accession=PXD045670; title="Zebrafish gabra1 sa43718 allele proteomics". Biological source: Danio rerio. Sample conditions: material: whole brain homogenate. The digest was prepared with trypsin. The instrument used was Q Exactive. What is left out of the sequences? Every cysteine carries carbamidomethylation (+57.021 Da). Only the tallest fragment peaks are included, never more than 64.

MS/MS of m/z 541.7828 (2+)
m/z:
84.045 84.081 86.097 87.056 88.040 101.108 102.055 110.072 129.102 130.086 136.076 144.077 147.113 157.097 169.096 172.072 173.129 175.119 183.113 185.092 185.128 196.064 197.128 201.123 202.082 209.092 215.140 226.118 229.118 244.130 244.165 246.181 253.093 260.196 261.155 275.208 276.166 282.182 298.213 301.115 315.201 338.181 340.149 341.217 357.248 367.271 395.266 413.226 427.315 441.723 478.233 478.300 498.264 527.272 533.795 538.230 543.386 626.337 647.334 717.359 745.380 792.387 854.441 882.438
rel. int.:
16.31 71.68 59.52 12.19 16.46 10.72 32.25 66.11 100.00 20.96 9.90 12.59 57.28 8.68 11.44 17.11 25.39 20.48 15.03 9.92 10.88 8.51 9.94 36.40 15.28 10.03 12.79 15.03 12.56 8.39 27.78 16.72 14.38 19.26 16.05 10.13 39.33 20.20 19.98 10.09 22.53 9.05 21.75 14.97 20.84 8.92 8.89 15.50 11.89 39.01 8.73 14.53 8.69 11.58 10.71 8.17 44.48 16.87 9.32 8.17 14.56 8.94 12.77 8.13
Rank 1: SLHDQLQNK [firm]
Elemental formula: C45H75N15O16; Monoisotopic mass: 1081.5516 Da; Share of listed intensity explained: 48%; Backbone bonds with an ion: 5 of 8; Protein: Ribosome-binding protein 1a (rrbp1a, B8A4D7); Location: 1316-1324; Residues whose order the peaks leave open: D4-Q7
What each peak is: 129.102 [y1-H2O], 84.081 [imm K-NH3], 110.072 [imm H], 86.097 [imm L/I], 147.113 [y1], 441.723 [y7++], 201.123 [b2], 173.129 [a2], 130.086 [y1-NH3], 88.040 [imm D], 84.045 [imm Q-NH3], 261.155 [y2], 183.113 [b2-H2O], 745.380 [y6], 87.056 [imm N], 101.108 [imm K], 338.181 [b3], 498.264 [y8++], 244.130 [y2-NH3], 882.438 [y7]